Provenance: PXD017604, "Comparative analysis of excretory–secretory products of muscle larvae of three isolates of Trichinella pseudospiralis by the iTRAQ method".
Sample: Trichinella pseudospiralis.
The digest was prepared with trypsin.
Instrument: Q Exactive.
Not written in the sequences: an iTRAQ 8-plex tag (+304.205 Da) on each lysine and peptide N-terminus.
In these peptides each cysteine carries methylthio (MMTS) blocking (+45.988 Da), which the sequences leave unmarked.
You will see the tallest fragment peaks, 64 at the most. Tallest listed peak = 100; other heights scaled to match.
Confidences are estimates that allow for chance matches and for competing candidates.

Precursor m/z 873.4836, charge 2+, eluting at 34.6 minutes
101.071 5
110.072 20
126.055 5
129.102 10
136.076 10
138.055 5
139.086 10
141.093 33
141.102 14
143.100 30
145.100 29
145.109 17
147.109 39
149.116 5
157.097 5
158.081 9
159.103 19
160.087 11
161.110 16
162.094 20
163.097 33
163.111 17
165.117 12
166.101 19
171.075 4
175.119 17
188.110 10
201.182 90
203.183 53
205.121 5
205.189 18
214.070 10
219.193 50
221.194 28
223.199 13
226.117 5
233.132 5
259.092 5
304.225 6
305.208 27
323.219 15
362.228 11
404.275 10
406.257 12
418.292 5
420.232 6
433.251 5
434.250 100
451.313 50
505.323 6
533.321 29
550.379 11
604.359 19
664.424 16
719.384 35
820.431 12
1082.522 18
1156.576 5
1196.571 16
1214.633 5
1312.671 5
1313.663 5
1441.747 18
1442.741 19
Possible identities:
#1 EVADTFDNVK: firm, 99%
PTMs: only the fixed ones
Calculated monoisotopic mass: 1744.9457 Da
Error: +4.0 ppm
Intensity explained: 30%
Bond coverage: 8 of 9
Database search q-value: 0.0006
Residues the ladder does not order: F6-D7
Labelled peaks: b1 434.250; y1 451.313; b4 719.384; b2 533.321; intact tag 305.208; b3 604.359; b7 1082.522; y3 664.424; b8 1196.571; a1 406.257; b5 820.431; y2 550.379; a2 505.323